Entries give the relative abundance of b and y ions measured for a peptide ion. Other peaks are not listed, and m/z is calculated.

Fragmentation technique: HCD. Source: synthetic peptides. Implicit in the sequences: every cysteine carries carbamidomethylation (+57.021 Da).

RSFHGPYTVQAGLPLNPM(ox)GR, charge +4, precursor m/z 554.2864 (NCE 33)
> 232.140:3 (y2)
> 238.618:10 (y4++)
> 391.209:3 (b3)
> 391.865:7 (b10+++)
> 400.708:55 (y7++)
> 415.544:5 (b11+++)
> 423.206:16 (b7++)
> 473.730:37 (b8++)
> 476.229:52 (y4)
> 523.264:36 (b9++)
> 528.268:23 (b4)
> 585.289:16 (b5)
> 587.294:100 (b10++)
> 590.271:55 (y5)
> 622.812:44 (b11++)
> 651.323:100 (b12++)
> 703.356:21 (y6)
> 707.865:8 (b13++)
> 800.408:69 (y7)
> 845.405:6 (b7)
> 946.453:8 (b8)
> 1045.521:22 (b9)
> 1301.639:8 (b12)

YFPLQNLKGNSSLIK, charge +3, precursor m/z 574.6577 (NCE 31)
> 147.113:12 (y1)
> 260.197:9 (y2)
> 311.139:11 (b2)
> 373.281:2 (y3)
> 537.319:3 (y10++)
> 547.345:1 (y5)
> 601.349:11 (y11++)
> 657.891:13 (y12++)
> 706.417:100 (y13++)
> 718.409:9 (y7)
> 779.951:3 (y14++)
> 846.504:5 (y8)
> 959.588:1 (y9)
> 1073.631:4 (y10)
> 1201.690:2 (y11)

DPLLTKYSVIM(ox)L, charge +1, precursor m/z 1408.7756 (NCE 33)
> 213.087:9 (b2)
> 279.137:6 (y2)
> 326.171:100 (b3)
> 392.221:4 (y3)
> 439.255:72 (b4)
> 491.290:2 (y4)
> 540.303:68 (b5)
> 668.398:22 (b6)
> 741.385:3 (y6)
> 831.461:66 (b7)
> 869.480:17 (y7)
> 918.493:34 (b8)
> 970.528:10 (y8)
> 1017.562:24 (b9)
> 1083.612:4 (y9)
> 1130.646:20 (b10)
> 1277.681:4 (b11)
> 1293.749:14 (y11)

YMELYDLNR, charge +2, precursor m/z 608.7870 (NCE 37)
> 175.119:30 (y1)
> 289.162:10 (y2)
> 295.111:41 (b2)
> 402.246:88 (y3)
> 424.154:19 (b3)
> 517.273:35 (y4)
> 680.336:71 (y5)
> 793.420:65 (y6)
> 922.463:100 (y7)
> 1053.503:26 (y8)